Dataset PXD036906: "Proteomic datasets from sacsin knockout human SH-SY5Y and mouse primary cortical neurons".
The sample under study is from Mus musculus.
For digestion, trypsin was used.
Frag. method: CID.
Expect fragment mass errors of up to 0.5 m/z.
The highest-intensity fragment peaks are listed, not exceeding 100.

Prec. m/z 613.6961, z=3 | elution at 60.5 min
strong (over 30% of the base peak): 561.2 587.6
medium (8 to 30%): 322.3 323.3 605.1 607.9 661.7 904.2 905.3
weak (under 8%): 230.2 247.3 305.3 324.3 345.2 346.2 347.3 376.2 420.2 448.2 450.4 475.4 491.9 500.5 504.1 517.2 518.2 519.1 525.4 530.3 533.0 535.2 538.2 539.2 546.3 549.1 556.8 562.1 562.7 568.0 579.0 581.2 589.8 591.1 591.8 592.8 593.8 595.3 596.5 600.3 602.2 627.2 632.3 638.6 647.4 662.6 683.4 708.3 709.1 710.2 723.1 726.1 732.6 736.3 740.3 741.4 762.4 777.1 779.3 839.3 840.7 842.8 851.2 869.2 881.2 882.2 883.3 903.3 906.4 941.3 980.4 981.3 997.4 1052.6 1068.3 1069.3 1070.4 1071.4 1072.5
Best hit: [TMT6plex]-SPNVLVTHTDAVK[TMT6plex]
Conf.: 99%
Other possibilities: none in contention
Modifications: a TMT 6/10/11-plex tag on the N-terminus and a TMT 6/10/11-plex tag on K13
Molecular formula: C76[13C]8H141N19[15N]2O24
Calculated monoisotopic mass: 1838.0667 Da
Intensity explained: 16%
Cleavages seen: 4 of 12
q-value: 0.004
Protein's organism: Mus musculus
Stretches of unproven order: S1-L5, V6-H8, D10-V12
What each peak is:
322.3 y4-H2O++
607.9 precursor-H2O+++
661.7 y4
589.8 b9++
376.2 y1
762.4 y5
740.3 b5
662.6 y4 isotope